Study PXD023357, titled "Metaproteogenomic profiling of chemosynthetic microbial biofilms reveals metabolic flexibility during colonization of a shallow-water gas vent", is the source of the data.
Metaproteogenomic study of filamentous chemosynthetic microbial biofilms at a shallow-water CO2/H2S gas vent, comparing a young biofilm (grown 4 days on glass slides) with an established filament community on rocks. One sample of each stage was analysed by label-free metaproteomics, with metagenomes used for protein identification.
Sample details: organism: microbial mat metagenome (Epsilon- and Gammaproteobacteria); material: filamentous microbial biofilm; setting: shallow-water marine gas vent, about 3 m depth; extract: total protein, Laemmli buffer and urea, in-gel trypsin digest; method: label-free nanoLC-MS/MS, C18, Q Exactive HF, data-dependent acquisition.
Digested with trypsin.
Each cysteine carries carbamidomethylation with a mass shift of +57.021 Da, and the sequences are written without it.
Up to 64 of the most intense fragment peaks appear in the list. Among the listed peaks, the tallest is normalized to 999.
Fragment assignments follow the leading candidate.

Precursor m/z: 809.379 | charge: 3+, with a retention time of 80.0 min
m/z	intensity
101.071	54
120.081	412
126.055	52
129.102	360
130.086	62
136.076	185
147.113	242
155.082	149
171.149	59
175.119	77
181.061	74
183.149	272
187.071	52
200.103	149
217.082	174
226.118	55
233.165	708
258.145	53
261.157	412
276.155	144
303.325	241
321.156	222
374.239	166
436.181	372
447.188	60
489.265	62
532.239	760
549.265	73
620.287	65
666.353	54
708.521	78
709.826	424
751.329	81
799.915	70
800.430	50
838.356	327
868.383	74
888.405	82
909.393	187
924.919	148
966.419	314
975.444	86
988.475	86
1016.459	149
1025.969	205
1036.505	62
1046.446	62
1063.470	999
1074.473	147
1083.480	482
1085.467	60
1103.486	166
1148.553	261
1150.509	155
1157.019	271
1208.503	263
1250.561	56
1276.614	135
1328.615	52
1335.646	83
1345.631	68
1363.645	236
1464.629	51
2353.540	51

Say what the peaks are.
{"1063.470": "y10", "532.239": "y10++", "233.165": "a2", "1083.480": "y20++", "120.081": "imm. F", "261.157": "b2", "129.102": "y1-H2O", "838.356": "y7", "966.419": "y9", "1157.019": "y21++", "1148.553": "b10", "147.113": "y1", "1363.645": "b12", "1025.969": "y19++", "909.393": "y8", "217.082": "int DT", "1150.509": "y11", "155.082": "int PG", "924.919": "y17++", "1074.473": "y20-H2O++", "276.155": "y2", "1276.614": "b11", "975.444": "y18++", "1335.646": "a12", "751.329": "y6", "868.383": "y16++", "1345.631": "b12-H2O", "620.287": "y5", "130.086": "y1-NH3", "1046.446": "y10-NH3", "226.118": "int PGA", "101.071": "imm. Q", "258.145": "y2-H2O", "187.071": "int GE", "1464.629": "y14"}

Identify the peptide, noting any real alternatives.
IFDTTLRDGEQSPGASMNTEEK
Certainty: confident

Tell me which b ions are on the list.
b2, b10, b11 and b12.

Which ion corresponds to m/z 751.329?
The ion y6 accounts for m/z 751.329: the last 6 residues (MNTEEK), charge 1+.

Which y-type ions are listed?
y1, y2, y5, y6, y7, y8, y9, y10, y11, y14, y16, y17, y18, y19, y20 and y21.

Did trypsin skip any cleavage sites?
Yes, 1: after R7.